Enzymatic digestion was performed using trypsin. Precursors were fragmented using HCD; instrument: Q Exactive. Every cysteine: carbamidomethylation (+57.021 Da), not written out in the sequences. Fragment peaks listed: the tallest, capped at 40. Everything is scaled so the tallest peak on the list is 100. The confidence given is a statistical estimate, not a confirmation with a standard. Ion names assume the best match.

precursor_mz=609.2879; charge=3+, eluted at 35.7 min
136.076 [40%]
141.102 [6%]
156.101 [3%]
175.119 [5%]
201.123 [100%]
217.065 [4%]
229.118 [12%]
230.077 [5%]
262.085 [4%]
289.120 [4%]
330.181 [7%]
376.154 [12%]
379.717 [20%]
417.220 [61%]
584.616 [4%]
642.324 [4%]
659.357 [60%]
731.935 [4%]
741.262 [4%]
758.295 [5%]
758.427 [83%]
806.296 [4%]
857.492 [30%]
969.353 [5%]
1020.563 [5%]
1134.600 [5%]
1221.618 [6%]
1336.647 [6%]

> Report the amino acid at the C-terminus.
R, arginine.

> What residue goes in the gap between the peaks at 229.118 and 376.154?
The observed gap, 147.036, agrees with the residue mass of methionine (M) with oxidation, 147.035.

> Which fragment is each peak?
| m/z | ion |
|---|---|
| 175.119 | y1 |
| 417.220 | y4 |
| 659.357 | y5 |
| 330.181 | y5 2+ |
| 758.427 | y6 |
| 379.717 | y6 2+ |
| 857.492 | y7 |
| 1020.563 | y8 |
| 1134.600 | y9 |
| 1221.618 | y10 |
| 1336.647 | y11 |
| 229.118 | b2 |
| 376.154 | b3 |
| 806.296 | b7 |
| 969.353 | b8 |
| 642.324 | y5-NH3 |
| 201.123 | a2 |
| 230.077 | int ND |
| 262.085 | int M(+15.99)N |
| 136.076 | imm. Y |

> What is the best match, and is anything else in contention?
- DIM(+15.99)NDSNYVVK(+114.04)GNAR, 99%

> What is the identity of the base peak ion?
The m/z 201.123 peak is a2, meaning the first 2 residues (DI), charge 1+, minus CO.